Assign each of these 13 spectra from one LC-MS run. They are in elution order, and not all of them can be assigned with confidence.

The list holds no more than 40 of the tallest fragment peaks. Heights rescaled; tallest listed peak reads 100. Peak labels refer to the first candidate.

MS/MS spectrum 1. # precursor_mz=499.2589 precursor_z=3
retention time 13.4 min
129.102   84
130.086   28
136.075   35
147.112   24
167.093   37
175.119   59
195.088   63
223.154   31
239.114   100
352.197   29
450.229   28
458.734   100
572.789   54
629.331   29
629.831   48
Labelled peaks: 458.734 = y8++; 239.114 = b2; 175.119 = y1; 572.789 = y10++; 352.197 = b3; 629.331 = y11++
Suggested sequence: THILDGSPENTRR (probable, 90%)
Backbone bonds with an ion: 4 of 12; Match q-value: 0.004

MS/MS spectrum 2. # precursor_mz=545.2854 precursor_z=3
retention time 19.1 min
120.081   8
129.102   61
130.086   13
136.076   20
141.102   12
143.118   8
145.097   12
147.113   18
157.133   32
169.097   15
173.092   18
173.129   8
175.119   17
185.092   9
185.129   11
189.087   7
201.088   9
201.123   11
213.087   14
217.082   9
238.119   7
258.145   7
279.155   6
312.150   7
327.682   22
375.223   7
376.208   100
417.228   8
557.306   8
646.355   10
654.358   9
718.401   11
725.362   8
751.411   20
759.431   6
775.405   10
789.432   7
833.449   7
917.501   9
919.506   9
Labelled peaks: 129.102 = y1-H2O; 157.133 = a2; 147.113 = y1; 130.086 = y1-NH3; 185.129 = b2; 417.228 = y7++; 725.362 = y13++; 833.449 = y7
Suggested sequence: ALTSELAN(deam)ARDESKK (possible, 55%)

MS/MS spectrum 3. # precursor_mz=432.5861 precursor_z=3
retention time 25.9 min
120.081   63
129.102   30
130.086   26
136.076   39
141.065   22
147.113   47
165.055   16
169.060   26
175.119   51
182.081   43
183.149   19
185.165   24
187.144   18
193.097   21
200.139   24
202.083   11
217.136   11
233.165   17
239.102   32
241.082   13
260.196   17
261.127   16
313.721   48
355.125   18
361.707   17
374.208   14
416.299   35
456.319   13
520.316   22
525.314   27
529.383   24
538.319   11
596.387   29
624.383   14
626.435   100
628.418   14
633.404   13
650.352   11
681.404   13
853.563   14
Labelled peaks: 626.435 = y5; 175.119 = y1; 313.721 = y5++; 416.299 = y3; 169.060 = b2-NH3; 529.383 = y4; 200.139 = y3-NH3++; 853.563 = y7
Suggested sequence: ANQENLPILKR (confident, 99%)
Backbone bonds with an ion: 5 of 10; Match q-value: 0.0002

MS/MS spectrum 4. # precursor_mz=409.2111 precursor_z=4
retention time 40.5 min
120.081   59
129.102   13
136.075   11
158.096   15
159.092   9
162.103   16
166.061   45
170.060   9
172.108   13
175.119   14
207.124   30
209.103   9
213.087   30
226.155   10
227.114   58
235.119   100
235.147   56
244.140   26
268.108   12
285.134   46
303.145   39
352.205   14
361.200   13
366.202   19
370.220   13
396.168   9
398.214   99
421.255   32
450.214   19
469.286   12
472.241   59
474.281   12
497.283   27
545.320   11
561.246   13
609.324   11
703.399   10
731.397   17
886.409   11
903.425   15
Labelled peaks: 235.119 = int. PH; 398.214 = b4; 120.081 = imm(F); 472.241 = b9++; 227.114 = b2-NH3; 285.134 = y2-H2O; 303.145 = y2; 207.124 = int. PH-CO; 213.087 = int. PD; 497.283 = b5; 244.140 = b2; 450.214 = y3; 366.202 = b7++; 731.397 = b7; 561.246 = y4-NH3; 370.220 = a4; 469.286 = a5; 886.409 = y7-NH3; 703.399 = a7
Suggested sequence: SRPGVPHPDIQFHF (confident, 99%)
Backbone bonds with an ion: 7 of 13; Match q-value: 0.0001

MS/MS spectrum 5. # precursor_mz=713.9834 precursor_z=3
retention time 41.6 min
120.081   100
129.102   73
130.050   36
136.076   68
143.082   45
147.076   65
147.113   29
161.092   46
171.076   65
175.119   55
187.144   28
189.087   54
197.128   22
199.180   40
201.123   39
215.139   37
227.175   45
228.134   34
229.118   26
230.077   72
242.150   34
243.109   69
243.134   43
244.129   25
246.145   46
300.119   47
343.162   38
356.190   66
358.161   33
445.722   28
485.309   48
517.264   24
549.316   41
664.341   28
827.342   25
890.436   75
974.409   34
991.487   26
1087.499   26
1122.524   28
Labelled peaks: 120.081 = imm(F); 890.436 = y7; 136.076 = imm(Y); 171.076 = b2-H2O; 175.119 = y1; 189.087 = b2; 300.119 = b3-H2O; 161.092 = a2; 549.316 = y4; 974.409 = b17-H2O++; 1122.524 = y9; 664.341 = y5; 445.722 = y7++; 991.487 = y8
Suggested sequence: STEVDGEHYMTPEDFVQR (probable, 90%)
Backbone bonds with an ion: 7 of 17; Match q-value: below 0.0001

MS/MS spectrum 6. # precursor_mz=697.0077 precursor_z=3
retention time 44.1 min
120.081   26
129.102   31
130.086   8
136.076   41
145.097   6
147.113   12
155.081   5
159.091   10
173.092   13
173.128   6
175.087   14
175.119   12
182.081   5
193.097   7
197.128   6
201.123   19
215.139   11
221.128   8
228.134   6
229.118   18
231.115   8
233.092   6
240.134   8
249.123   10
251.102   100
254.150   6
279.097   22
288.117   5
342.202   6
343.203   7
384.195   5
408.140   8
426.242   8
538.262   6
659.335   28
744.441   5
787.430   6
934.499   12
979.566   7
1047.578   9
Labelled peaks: 251.102 = a2; 136.076 = imm(Y); 129.102 = y1-H2O; 659.335 = y6; 120.081 = imm(F); 279.097 = b2; 201.123 = int. TV; 934.499 = y8; 147.113 = y1; 249.123 = int. FT; 1047.578 = y9; 130.086 = y1-NH3; 408.140 = b3; 221.128 = int. FT-CO; 173.128 = int. TV-CO; 787.430 = y7; 288.117 = int. TEG; 155.081 = int. PG
Suggested sequence: DYEFTEGTVIFKPGETQK (probable, 90%)
Backbone bonds with an ion: 7 of 17; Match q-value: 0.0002

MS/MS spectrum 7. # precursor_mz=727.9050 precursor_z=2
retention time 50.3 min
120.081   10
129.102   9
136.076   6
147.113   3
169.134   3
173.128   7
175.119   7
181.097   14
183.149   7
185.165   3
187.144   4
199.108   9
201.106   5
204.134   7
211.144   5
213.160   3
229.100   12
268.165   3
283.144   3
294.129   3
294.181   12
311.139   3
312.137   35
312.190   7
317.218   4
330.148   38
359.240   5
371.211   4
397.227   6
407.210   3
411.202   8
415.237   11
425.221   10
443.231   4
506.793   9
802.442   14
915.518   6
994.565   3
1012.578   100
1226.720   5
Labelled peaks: 1012.578 = y10; 330.148 = b3; 312.137 = b3-H2O; 802.442 = y8; 181.097 = int. PT-H2O; 294.181 = int. PTI-H2O; 229.100 = b2; 415.237 = a4; 425.221 = b4-H2O; 199.108 = int. PT; 506.793 = y10++; 175.119 = y1; 312.190 = int. PTI; 183.149 = int. IP-CO; 915.518 = y9; 359.240 = y3; 1226.720 = y12; 211.144 = int. IP; 201.106 = a2; 443.231 = b4; 268.165 = int. PLG; 994.565 = y10-H2O
Suggested sequence: MPTIPLGSAVEAIR (confident, 99%)
Backbone bonds with an ion: 7 of 13; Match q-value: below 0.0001

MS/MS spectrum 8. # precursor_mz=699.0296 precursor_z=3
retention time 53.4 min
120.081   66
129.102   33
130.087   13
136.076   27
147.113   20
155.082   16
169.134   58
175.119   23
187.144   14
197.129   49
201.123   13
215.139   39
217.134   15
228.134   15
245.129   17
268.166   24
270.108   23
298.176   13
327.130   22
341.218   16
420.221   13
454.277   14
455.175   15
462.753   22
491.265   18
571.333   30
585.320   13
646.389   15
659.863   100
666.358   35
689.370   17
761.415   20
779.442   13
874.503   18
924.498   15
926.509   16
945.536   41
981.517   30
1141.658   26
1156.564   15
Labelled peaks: 120.081 = imm(F); 129.102 = y1-H2O; 981.517 = y9; 268.166 = int. LPG; 270.108 = int. PGD; 462.753 = y8++; 327.130 = int. PGDG; 147.113 = y1; 491.265 = y9++; 245.129 = b2; 689.370 = b6; 924.498 = y8; 217.134 = a2; 454.277 = y4; 298.176 = int. PVT; 585.320 = y5; 130.087 = y1-NH3
Suggested sequence: FPVTMLPGDGVGPELMHAVK (probable, 90%)
Backbone bonds with an ion: 7 of 19; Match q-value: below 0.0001

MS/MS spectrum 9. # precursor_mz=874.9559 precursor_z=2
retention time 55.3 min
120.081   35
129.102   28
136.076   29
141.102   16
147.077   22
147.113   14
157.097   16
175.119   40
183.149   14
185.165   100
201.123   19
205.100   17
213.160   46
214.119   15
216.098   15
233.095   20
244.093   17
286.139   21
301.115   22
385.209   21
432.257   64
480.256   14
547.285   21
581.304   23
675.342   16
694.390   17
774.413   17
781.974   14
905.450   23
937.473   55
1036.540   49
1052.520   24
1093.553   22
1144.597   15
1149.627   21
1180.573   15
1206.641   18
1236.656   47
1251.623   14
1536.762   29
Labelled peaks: 185.165 = a2; 432.257 = y4; 213.160 = b2; 175.119 = y1; 120.081 = imm(F); 1536.762 = y14; 129.102 = int. VG-CO; 1052.520 = y9; 905.450 = y8; 301.115 = int. QN(deam)G; 547.285 = y5; 286.139 = int. GDL; 385.209 = b4; 201.123 = int. LS; 774.413 = y7; 244.093 = int. QN(deam); 675.342 = y6; 157.097 = int. VG; 1180.573 = y10; 216.098 = int. QN(deam)-CO; 1251.623 = y11
Suggested sequence: IVGDLAQFMVQN(deam)GLSR (probable, 90%)
Backbone bonds with an ion: 11 of 15

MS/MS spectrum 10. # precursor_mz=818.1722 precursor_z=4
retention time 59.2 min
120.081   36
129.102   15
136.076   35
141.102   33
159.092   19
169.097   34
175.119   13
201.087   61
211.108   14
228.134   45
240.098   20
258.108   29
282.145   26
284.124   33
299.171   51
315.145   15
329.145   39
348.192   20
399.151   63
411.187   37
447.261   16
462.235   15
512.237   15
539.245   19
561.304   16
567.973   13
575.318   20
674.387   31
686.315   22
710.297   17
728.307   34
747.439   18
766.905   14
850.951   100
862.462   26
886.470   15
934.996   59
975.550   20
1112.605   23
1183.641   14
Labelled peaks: 850.951 = y16++; 399.151 = int. PADD; 934.996 = y18++; 299.171 = b3; 228.134 = b2; 120.081 = imm(F); 136.076 = imm(Y); 169.097 = int. PA; 141.102 = int. PA-CO; 284.124 = int. PAD; 674.387 = b6; 282.145 = b3-NH3; 862.462 = y8; 1112.605 = y10; 348.192 = int. AIY; 975.550 = y9; 575.318 = b5; 747.439 = y7; 447.261 = int. AIYV; 512.237 = int. PADDL; 886.470 = y17++; 766.905 = y14++; 211.108 = b2-NH3; 1183.641 = y11; 175.119 = y1
Suggested sequence: VQAIYVPADDLTDPAPATTFAHLDATTVLSR (probable, 90%)
Backbone bonds with an ion: 14 of 30; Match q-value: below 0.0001

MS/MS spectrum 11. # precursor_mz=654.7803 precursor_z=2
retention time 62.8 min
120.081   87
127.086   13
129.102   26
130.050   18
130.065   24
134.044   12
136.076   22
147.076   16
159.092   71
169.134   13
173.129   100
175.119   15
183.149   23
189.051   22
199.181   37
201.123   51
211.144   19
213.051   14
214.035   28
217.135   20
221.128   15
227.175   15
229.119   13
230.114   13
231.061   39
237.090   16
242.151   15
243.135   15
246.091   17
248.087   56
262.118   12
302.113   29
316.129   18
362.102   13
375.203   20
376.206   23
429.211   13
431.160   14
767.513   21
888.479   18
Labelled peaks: 173.129 = a2; 159.092 = imm(W); 248.087 = y2; 201.123 = b2; 231.061 = y2-NH3; 431.160 = int. DWE; 362.102 = y3-NH3; 429.211 = int. WEL; 134.044 = y1
Suggested sequence: TVWDWELMND (possible, 45%)

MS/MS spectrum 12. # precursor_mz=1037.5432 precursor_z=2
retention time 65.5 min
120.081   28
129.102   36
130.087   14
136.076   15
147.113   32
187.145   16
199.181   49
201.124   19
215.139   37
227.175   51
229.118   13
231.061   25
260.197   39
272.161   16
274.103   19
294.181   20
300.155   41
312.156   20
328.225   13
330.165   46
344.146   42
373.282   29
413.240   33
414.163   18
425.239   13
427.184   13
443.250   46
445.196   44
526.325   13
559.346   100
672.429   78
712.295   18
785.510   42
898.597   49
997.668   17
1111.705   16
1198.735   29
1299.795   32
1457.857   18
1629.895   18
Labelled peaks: 559.346 = y5; 672.429 = y6; 227.175 = int. LI; 898.597 = y8; 199.181 = int. LI-CO; 330.165 = int. DIT; 445.196 = b4; 344.146 = b3; 785.510 = y7; 300.155 = int. IGE; 260.197 = y2; 215.139 = int. IT; 129.102 = y1-H2O; 413.240 = int. IIGE; 147.113 = y1; 1299.795 = y12; 1198.735 = y11; 373.282 = y3; 231.061 = b2; 312.156 = int. DIT-H2O; 274.103 = int. TGD; 201.124 = int. DI-CO; 1629.895 = y16; 1457.857 = y14; 997.668 = y9; 1111.705 = y10; 187.145 = int. IT-CO; 272.161 = int. ITG; 130.087 = y1-NH3; 229.118 = int. DI; 427.184 = b4-H2O
Suggested sequence: DDITGDGTTSNVLIIGELLK (probable, 90%)
Backbone bonds with an ion: 15 of 19; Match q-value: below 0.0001

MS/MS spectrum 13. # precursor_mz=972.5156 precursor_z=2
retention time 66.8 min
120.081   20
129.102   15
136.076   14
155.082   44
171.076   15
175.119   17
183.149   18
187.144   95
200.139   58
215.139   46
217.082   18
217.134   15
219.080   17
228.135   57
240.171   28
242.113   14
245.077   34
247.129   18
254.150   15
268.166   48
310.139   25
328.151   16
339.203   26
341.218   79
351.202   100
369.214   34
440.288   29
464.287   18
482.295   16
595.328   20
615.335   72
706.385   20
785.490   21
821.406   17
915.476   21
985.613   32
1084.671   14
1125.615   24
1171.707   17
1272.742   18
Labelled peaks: 341.218 = b3; 615.335 = y6; 200.139 = a2; 228.135 = b2; 268.166 = int. PGI; 369.214 = int. PGIT; 440.288 = b4; 120.081 = imm(F); 247.129 = y2; 482.295 = int. PGITI
Suggested sequence: NILVATGSEVTPFPGITID (possible, 55%)

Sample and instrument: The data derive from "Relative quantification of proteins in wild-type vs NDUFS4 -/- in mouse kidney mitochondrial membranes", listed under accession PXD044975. Sample species: Mus musculus. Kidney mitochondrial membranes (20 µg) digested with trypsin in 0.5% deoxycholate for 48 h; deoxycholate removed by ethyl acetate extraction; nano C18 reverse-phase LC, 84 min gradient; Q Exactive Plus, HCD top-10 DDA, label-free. Recorded for this sample: material: kidney mitochondrial membranes; genotype: wild type; health: healthy; time: age 4-5 weeks. Cleaved with trypsin. Fragmentation = HCD.